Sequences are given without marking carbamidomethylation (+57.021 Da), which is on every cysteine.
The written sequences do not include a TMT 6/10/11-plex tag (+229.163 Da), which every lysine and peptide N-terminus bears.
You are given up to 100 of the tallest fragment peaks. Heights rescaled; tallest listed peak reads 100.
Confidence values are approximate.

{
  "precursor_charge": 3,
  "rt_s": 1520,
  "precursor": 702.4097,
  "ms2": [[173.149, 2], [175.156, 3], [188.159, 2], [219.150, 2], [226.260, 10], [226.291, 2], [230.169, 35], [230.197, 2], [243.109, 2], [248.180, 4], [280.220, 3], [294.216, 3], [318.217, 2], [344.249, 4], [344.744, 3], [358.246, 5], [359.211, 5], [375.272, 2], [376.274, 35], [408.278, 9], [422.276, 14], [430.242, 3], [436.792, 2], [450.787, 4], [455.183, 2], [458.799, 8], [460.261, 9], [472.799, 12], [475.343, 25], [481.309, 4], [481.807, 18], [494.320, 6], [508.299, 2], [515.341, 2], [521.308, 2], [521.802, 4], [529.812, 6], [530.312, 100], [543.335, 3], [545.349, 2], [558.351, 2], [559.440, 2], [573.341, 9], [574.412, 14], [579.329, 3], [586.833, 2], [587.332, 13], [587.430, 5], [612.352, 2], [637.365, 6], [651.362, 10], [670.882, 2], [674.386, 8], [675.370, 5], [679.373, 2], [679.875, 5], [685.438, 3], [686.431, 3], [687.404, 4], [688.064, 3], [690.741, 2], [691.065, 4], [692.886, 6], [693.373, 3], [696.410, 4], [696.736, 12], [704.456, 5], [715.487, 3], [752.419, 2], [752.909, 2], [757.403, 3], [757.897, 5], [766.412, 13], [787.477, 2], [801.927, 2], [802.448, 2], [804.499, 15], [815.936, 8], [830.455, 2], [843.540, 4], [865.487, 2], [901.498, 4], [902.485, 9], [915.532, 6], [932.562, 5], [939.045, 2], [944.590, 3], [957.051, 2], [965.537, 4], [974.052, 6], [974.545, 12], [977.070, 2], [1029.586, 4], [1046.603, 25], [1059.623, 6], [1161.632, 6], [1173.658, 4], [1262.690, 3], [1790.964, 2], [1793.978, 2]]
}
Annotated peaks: 376.274: y1 +K, 475.343: y2 +V, 574.412: y3 +V, 804.499: y5 +TE, 932.562: y6 +Q, 1046.603: y7 +N, 1161.632: y8 +N[+0.9840], 1262.690: y9 +T, 587.430: b1 +K, 294.216: b1^2, 715.487: b2 +Q, 358.246: b2^2, 843.540: b3 +Q, 422.276: b3^2, 944.590: b4 +T, 472.799: b4^2, 1059.623: b5 +N[+0.9840], 530.312: b5^2, 1173.658: b6 +N, 587.332: b6^2, 651.362: b7^2 +Q, 766.412: b9^2 +TE, 815.936: b10^2 +V, 865.487: b11^2 +V, 685.438: y4-H2O, 686.431: y4-NH3, 787.477: y5-NH3, 915.532: y6-NH3, 1029.586: y7-NH3, 521.308: b5-H2O^2, 521.802: b5-NH3^2, 692.886: b8-H2O^2, 693.373: b8-NH3^2, 757.403: b9-H2O^2, 757.897: b9-NH3^2, 559.440: a1, 696.410: p-H2O^3, 696.736: p-NH3^3, 243.109: int(NQ), 230.169: tag ion
Proposed sequence: KQQTN[+0.9840]NQTEVVK, probability 99%
Mods: deamidation on N5; Elemental formula: C82[13C]12H160N21[15N]3O29; Precursor mass error: -1.1 ppm; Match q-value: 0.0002; Taxon: Homo sapiens; Observed mass: 2104.207 Da

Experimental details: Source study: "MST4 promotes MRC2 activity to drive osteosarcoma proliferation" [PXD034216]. Organism: Homo sapiens. Sample conditions: strain: SaOS-2; material: osteosarcoma cells; tmt mix: MST4 overexpression and empty vector control, three replicates each. Proteins were cut into peptides with trypsin. The mass spectrometer used was Orbitrap Fusion, with HCD as the fragmentation method.